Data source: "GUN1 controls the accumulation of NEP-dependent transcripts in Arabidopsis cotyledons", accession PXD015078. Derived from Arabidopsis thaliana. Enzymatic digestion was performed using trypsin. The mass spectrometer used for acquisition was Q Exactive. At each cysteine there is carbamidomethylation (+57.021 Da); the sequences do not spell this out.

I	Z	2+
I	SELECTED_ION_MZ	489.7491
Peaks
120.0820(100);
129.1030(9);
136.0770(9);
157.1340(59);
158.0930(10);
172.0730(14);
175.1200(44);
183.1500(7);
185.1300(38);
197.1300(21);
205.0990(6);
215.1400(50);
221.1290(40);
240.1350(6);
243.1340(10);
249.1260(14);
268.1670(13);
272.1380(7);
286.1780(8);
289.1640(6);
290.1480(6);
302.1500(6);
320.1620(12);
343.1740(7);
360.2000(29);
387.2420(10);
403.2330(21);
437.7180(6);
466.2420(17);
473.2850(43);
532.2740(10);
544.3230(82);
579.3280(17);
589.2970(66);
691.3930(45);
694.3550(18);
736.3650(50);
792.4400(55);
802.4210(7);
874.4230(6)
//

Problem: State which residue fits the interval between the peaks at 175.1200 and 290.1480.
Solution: The interval measures 115.0280 and matches aspartate (D), residue mass 115.0269.

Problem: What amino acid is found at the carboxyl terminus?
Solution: That is arginine (R).

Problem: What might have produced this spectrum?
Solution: ELFGELDR
Probability: 0.99
Alternatives: none in contention

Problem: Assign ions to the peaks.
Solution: [(175.1200, "y1+"), (290.1480, "y2+"), (403.2330, "y3+"), (532.2740, "y4+"), (589.2970, "y5+"), (736.3650, "y6+"), (243.1340, "b2+"), (158.0930, "y1-NH3+"), (272.1380, "y2-H2O+"), (215.1400, "a2+"), (120.0820, "imm. F")]

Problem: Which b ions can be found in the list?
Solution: b2.

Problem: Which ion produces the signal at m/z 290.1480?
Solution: At m/z 290.1480: y2+, corresponding to the last 2 residues (DR), charge 1+.

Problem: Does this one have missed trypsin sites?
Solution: None were missed.